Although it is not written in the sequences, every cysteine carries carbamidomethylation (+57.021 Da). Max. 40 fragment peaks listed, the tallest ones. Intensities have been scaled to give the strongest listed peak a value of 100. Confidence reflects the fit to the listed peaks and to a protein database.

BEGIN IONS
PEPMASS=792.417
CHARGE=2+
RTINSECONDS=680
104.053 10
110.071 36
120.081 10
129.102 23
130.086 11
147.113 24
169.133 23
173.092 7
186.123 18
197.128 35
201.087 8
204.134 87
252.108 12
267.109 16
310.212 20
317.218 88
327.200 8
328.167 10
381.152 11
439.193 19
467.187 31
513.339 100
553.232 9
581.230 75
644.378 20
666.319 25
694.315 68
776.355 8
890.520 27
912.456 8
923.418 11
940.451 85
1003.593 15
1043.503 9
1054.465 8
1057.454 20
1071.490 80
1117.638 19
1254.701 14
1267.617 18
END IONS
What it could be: {"AEEHNIVFMPVIGK": "confident, 99%"}
Modified residues: none
Chemical formula: C72H114N18O20S
Monoisotopic mass: 1582.8177 Da
Bond coverage: 10 of 13
Precursor neutral mass: 1582.819 Da
Stretches of unproven order: A1-E2, V7-F8, P10-V11
Peak labels:
mz,ion
147.113,y1
204.134,y2
317.218,y3
513.339,y5
644.378,y6
890.520,y8
1003.593,y9
1117.638,y10
1254.701,y11
201.087,b2
467.187,b4
581.230,b5
694.315,b6
940.451,b8
1071.490,b9
1267.617,b11
129.102,y1-H2O
130.086,y1-NH3
186.123,y2-H2O
776.355,b7-NH3
923.418,b8-NH3
1054.465,b9-NH3
173.092,a2
439.193,a4
553.232,a5
666.319,a6
912.456,a8
1043.503,a9
169.133,PV-CO internal
197.128,PV internal
252.108,HN internal
267.109,EH internal
310.212,PVI internal
327.200,NIV internal
328.167,MPV internal
381.152,EHN internal
104.053,imm M
110.071,imm H
120.081,imm F

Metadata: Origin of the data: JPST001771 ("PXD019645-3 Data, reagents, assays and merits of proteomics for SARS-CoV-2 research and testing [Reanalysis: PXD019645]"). Conditions of this sample: material: cells. The protein sample was treated with trypsin for digestion. Data acquired on Orbitrap Fusion Lumos.